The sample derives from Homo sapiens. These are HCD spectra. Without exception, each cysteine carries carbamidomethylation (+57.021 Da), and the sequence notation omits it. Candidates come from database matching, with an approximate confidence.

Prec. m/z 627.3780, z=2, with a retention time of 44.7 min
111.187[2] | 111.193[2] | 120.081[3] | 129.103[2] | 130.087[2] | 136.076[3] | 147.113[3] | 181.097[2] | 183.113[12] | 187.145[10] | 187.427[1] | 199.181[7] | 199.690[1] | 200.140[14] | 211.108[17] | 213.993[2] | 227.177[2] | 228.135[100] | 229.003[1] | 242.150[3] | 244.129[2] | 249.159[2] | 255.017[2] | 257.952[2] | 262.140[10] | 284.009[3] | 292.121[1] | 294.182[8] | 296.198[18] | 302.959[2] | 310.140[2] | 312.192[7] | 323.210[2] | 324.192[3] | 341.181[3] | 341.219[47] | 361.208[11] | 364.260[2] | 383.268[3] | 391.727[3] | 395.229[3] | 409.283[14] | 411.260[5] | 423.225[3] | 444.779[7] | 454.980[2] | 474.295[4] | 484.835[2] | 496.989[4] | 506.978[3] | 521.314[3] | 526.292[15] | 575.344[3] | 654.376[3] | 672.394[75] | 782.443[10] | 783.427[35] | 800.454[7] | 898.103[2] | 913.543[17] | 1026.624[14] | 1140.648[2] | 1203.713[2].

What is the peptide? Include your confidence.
{"LNLLQPTLVDK": "very high"}

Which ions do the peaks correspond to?
147.113  y1
262.140  y2
361.208  y3
474.295  y4
575.344  y5
672.394  y6
800.454  y7
913.543  y8
1026.624  y9
228.135  b2
341.219  b3
129.103  y1-H2O
130.087  y1-NH3
244.129  y2-H2O
782.443  y7-H2O
783.427  y7-NH3
391.727  y7-H2O++
211.108  b2-NH3
323.210  b3-H2O
324.192  b3-NH3
200.140  a2
199.181  internal LL-CO
227.177  internal LL
242.150  internal LQ
294.182  internal PTL-H2O
312.192  internal PTL
411.260  internal PTLV
526.292  internal PTLVD

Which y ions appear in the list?
y1, y2, y3, y4, y5, y6, y7, y8 and y9.

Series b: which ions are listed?
b2 and b3.